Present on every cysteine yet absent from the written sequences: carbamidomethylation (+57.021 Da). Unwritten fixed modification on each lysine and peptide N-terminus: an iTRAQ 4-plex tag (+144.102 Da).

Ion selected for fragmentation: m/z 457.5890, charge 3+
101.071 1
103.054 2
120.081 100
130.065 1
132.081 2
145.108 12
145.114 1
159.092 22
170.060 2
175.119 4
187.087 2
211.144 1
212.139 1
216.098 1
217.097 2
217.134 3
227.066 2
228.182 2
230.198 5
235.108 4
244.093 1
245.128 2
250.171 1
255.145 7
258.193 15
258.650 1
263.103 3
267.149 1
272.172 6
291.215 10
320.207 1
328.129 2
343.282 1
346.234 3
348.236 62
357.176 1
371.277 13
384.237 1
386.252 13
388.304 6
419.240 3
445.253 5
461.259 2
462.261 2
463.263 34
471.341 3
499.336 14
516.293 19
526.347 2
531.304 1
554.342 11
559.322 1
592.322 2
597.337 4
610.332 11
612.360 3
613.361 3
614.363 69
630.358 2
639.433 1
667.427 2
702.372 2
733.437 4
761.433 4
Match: LLQDFFN[+0.9840]GK (99%)
Elemental formula: C59[13C]6H99N13[15N]2O17
Theoretical neutral mass: 1369.7485 Da
Bond coverage: 8 of 8
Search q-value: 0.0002
Measured neutral mass: 1369.745 Da
Explained peaks: 291.215 is y1; 348.236 is y2; 463.263 is y3; 610.332 is y4; 258.193 is b1; 371.277 is b2; 499.336 is b3; 614.363 is b4; 761.433 is b5; 445.253 is y3-H2O; 592.322 is y4-H2O; 597.337 is b4-NH3; 230.198 is a1; 343.282 is a2; 471.341 is a3; 733.437 is a5; 216.098 is internal QD-CO; 235.108 is internal DF-CO; 244.093 is internal QD; 263.103 is internal DF; 357.176 is internal LQD; 101.071 is immonium Q; 120.081 is immonium F; 145.108 is whole tag

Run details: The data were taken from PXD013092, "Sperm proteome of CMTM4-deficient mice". The material is from Mus musculus. Sample conditions: material: sperm; itraq mix: Cmtm4 knockout and wild type. Cleaved with trypsin. Instrument used: Q Exactive.